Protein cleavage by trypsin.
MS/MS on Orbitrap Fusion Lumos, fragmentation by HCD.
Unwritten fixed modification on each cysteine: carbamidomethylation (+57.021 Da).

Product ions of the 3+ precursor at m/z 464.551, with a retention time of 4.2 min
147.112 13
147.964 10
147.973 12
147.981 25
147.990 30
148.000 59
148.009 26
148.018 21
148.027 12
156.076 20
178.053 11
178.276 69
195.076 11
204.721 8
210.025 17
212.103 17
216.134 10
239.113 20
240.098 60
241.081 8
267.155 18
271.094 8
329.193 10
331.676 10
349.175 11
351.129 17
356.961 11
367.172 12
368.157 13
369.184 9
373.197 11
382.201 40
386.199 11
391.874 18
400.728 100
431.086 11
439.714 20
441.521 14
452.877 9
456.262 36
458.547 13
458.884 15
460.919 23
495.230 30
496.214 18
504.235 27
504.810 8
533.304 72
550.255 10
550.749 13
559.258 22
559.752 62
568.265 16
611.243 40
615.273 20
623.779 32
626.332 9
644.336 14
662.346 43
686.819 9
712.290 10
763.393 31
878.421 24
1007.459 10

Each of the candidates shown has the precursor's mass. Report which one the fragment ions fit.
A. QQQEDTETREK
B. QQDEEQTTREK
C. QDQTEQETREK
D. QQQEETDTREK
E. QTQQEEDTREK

It is A, QQQEDTETREK. How many b and y ions does each candidate match? 12 for A, 4 for B, 5 for C, 8 for D and 4 for E.

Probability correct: 99%
Ion assignments: 533.304 -> y4 | 559.752 -> y9-NH3^2 | 240.098 -> b2-NH3 | 662.346 -> y5 | 382.201 -> y6^2 | 611.243 -> b5-H2O | 623.779 -> y10-NH3^2 | 763.393 -> y6 | 495.230 -> y8-H2O^2 | 504.235 -> y8^2 | 878.421 -> y7 | 559.258 -> y9-H2O^2 | 439.714 -> y7^2 | 239.113 -> b2-H2O | 267.155 -> y4^2 | 496.214 -> b4-H2O | 568.265 -> y9^2 | 458.884 -> prec-H2O^3 13C | 644.336 -> y5-H2O | 368.157 -> b3-NH3 | 147.112 -> y1 | 458.547 -> prec-H2O^3 | 367.172 -> b3-H2O | 373.197 -> y6-H2O^2 | 331.676 -> y5^2 | 1007.459 -> y8 | 712.290 -> b6-H2O